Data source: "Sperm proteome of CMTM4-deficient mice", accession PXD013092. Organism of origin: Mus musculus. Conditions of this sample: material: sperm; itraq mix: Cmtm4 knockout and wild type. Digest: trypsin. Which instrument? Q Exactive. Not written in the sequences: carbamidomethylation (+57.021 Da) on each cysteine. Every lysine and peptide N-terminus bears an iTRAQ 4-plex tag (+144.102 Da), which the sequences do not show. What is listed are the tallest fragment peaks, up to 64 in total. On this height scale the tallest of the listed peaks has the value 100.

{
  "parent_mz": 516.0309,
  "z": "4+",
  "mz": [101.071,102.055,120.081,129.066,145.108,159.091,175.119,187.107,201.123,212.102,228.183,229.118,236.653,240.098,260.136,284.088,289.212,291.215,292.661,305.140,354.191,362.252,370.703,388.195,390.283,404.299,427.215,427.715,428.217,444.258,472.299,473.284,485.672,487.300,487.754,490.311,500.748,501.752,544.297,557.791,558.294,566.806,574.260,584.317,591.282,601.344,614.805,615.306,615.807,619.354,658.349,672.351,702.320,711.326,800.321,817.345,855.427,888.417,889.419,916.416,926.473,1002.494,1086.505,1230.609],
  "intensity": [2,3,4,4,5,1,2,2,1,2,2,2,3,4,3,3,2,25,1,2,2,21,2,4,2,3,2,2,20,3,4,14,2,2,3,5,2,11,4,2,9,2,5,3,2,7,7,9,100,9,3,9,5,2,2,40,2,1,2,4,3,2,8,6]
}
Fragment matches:
ion	m/z
y1	291.215
y2	362.252
y3	490.311
y4	619.354
b1	305.140
b3++	370.703
b4	855.427
b4++	428.217
b5	1002.494
b5++	501.752
b6++	558.294
b7	1230.609
b7++	615.807
b8++	672.351
y3-H2O	472.299
y3-NH3	473.284
y4-H2O	601.344
internal-LD-CO	201.123
internal-LD	229.118
imm. Q	101.071
imm. E	102.055
imm. F	120.081
cleaved tag	145.108
Best match: CYKDFLDLVEQAK
Match confidence: 99%
Runners-up: none close
Modifications: only the fixed ones
Molecular formula: C85[13C]9H149N20[15N]3O26S
Theoretical neutral mass: 2060.0978 Da
Share of listed intensity explained: 63%
Backbone bonds with an ion: 11 of 12
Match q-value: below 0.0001
Protein: Sperm-associated microtubule inner protein 5 (Spmip5, Q9CQT6)
Protein positions: 133-145
Organism: Mus musculus
Precursor neutral mass: 2060.094 Da